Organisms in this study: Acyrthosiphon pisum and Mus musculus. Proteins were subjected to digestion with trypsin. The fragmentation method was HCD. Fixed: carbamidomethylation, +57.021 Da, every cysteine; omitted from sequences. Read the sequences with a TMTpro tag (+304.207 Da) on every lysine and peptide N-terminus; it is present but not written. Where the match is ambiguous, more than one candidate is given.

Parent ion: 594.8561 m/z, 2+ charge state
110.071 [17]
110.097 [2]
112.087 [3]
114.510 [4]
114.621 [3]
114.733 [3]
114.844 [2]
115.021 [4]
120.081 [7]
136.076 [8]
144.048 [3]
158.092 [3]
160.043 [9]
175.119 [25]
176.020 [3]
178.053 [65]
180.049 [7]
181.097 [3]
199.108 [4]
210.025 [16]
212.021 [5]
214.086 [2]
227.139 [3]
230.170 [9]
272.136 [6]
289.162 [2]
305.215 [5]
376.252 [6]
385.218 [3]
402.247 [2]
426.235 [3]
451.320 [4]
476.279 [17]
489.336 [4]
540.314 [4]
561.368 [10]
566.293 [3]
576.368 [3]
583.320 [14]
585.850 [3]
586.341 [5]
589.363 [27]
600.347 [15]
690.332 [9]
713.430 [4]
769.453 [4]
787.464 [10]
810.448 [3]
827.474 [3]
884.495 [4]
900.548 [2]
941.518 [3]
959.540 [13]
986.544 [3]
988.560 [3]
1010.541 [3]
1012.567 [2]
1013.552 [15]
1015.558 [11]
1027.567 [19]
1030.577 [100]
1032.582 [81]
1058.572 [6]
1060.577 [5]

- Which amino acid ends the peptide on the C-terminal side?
  R (arginine).

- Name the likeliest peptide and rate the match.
  GNIPTLNR, probability 99%

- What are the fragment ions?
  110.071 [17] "n/a"
110.097 [2] "n/a"
112.087 [3] "imm R-NH3"
114.510 [4] "n/a"
114.621 [3] "n/a"
114.733 [3] "n/a"
114.844 [2] "n/a"
115.021 [4] "n/a"
120.081 [7] "n/a"
136.076 [8] "n/a"
144.048 [3] "n/a"
158.092 [3] "y1-NH3"
160.043 [9] "n/a"
175.119 [25] "y1"
176.020 [3] "n/a"
178.053 [65] "n/a"
180.049 [7] "n/a"
181.097 [3] "n/a"
199.108 [4] "n/a"
210.025 [16] "n/a"
212.021 [5] "n/a"
214.086 [2] "n/a"
227.139 [3] "n/a"
230.170 [9] "n/a"
272.136 [6] "y2-NH3"
289.162 [2] "y2"
305.215 [5] "cleaved tag"
376.252 [6] "n/a"
385.218 [3] "y3-NH3"
402.247 [2] "y3"
426.235 [3] "int. NIPT"
451.320 [4] "n/a"
476.279 [17] "b2"
489.336 [4] "n/a"
540.314 [4] "n/a"
561.368 [10] "a3"
566.293 [3] "n/a"
576.368 [3] "n/a"
583.320 [14] "y5-NH3"
585.850 [3] "parent-H2O++"
586.341 [5] "parent-NH3++"
589.363 [27] "b3"
600.347 [15] "y5"
690.332 [9] "n/a"
713.430 [4] "y6"
769.453 [4] "b5-H2O"
787.464 [10] "b5"
810.448 [3] "y7-NH3"
827.474 [3] "y7"
884.495 [4] "n/a"
900.548 [2] "b6"
941.518 [3] "n/a"
959.540 [13] "n/a"
986.544 [3] "n/a"
988.560 [3] "n/a"
1010.541 [3] "n/a"
1012.567 [2] "n/a"
1013.552 [15] "n/a"
1015.558 [11] "n/a"
1027.567 [19] "n/a"
1030.577 [100] "n/a"
1032.582 [81] "n/a"
1058.572 [6] "n/a"
1060.577 [5] "n/a"

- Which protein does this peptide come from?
  Acetyl-CoA carboxylase 1 (Acaca, Q5SWU9, Mus musculus), residues 1191 to 1198.

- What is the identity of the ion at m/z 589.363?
  m/z 589.363 is identified as b3, representing the first 3 residues (GNI), charge 1+.